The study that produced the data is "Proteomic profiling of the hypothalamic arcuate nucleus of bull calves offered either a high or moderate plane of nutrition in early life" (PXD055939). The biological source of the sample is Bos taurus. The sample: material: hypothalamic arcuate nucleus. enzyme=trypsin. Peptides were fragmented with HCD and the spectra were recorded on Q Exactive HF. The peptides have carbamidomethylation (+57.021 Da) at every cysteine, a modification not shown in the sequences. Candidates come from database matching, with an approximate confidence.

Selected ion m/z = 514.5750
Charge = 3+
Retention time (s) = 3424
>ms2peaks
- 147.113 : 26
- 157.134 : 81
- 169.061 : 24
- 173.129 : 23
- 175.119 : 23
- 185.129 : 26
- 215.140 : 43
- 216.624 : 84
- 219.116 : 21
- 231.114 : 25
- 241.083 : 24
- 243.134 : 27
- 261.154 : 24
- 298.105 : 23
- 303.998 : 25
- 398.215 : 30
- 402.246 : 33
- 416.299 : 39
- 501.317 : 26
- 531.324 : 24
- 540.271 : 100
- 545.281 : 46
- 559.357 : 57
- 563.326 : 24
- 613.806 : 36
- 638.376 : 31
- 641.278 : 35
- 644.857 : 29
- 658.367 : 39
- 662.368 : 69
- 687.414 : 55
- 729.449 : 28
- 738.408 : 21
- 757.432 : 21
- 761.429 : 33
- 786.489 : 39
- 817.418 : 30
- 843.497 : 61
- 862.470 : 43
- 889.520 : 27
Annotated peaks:
y1 147.113
y3 416.299
y4 531.324
y5 662.368
y6 761.429
y7 862.470
y9 2+ 540.271
y10 2+ 613.806
b2-H2O 169.061
b3-H2O 298.105
ID: EGEFGCTVMDLRK
Match confidence: very strong, 99%
Mods: only the fixed ones; Monoisotopic mass: 1540.7014 Da; Intensity explained: 28%; From protein: Plasma membrane calcium-transporting ATPase 4 (ATP2B4, D3K0R6); Organism: Bos taurus